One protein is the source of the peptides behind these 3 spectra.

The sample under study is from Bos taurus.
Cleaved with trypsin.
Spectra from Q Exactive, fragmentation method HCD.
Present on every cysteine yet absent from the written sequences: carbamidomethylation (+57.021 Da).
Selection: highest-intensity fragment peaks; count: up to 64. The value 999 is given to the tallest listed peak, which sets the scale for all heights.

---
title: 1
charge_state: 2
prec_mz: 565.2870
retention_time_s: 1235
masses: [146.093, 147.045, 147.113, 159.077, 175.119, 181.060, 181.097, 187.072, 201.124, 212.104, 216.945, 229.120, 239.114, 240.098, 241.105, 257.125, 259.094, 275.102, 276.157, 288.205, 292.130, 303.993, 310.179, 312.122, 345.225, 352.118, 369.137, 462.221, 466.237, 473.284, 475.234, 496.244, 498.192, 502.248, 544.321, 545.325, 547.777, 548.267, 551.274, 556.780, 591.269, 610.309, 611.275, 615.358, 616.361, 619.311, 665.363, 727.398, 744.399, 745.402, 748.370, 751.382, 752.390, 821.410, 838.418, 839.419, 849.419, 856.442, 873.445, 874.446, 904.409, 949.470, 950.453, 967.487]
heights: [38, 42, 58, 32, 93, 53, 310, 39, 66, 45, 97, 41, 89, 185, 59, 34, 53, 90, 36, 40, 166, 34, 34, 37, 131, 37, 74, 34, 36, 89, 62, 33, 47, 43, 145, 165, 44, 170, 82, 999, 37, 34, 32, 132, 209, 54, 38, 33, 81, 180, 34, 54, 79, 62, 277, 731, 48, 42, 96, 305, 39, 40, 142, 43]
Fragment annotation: 175.119 y1, 288.205 y2, 345.225 y3, 473.284 y4, 544.321 y5, 615.358 y6, 744.399 y7, 873.445 y8, 257.125 b2, 239.114 b2-H2O, 240.098 b2-NH3, 369.137 b3-NH3
Best match: QQEEAAQGLR
Assignment confidence: probable, 90%

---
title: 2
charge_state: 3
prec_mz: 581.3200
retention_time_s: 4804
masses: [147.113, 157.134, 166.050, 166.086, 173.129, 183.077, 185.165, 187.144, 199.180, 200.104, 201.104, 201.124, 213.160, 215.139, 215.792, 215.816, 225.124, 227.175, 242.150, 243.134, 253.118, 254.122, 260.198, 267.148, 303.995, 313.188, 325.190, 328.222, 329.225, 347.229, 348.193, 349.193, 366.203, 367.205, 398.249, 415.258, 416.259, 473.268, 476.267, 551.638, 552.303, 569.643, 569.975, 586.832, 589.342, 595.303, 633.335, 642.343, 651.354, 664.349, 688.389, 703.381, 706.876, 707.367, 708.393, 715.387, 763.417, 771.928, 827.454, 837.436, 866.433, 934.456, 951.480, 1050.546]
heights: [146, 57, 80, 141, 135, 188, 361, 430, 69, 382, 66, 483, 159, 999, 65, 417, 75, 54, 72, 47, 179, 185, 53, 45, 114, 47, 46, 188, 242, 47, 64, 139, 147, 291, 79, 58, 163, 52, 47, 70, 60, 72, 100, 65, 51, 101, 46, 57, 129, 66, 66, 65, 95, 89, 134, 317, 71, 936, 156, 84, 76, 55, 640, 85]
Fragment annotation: 147.113 y1, 260.198 y2, 347.229 y3, 476.267 y4, 473.268 y8++, 586.832 y10++, 651.354 y11++, 715.387 y12++, 771.928 y13++, 200.104 b2, 313.188 b3, 329.225 y3-H2O, 642.343 y11-H2O++, 706.876 y12-NH3++, 763.417 y13-NH3++, 827.454 y14-NH3++, 183.077 b2-NH3
Best match: AQLQEQVRALEESLK
Assignment confidence: secure, 99%

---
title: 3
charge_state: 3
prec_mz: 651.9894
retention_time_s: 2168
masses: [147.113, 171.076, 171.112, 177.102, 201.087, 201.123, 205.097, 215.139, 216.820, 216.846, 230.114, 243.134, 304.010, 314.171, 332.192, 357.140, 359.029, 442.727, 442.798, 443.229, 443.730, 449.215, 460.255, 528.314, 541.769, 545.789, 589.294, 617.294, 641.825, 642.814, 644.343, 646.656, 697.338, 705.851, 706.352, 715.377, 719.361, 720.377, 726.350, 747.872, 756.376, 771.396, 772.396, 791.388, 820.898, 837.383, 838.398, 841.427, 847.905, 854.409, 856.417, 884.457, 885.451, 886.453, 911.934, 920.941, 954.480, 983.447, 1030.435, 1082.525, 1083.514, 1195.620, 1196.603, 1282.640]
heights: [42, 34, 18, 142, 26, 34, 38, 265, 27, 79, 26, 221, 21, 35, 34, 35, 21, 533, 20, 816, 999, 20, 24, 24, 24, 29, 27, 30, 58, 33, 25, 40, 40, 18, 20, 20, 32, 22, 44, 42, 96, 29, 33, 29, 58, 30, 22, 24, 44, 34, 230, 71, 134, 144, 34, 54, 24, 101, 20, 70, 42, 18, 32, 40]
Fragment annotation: 147.113 y1, 332.192 y3, 460.255 y4, 589.294 y5, 726.350 y6, 854.409 y7, 983.447 y8, 1082.525 y9, 541.769 y9++, 1195.620 y10, 1282.640 y11, 641.825 y11++, 705.851 y12++, 756.376 y13++, 820.898 y14++, 856.417 y15++, 920.941 y16++, 243.134 b2, 314.171 b3, 747.872 b13++, 443.229 y4-NH3, 837.383 y7-NH3, 697.338 y12-NH3++, 847.905 y15-NH3++, 911.934 y16-H2O++, 954.480 b9-NH3, 1083.514 b10-NH3, 215.139 a2, 201.087 internal EA, 201.123 internal SL, 230.114 internal TQ, 706.352 y12++ M+1
Best match: LEAETQSLVEQHEQGQK
Assignment confidence: secure, 99%

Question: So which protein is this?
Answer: Nuclear mitotic apparatus protein 1 (NUMA1, A0ABI0P0E9).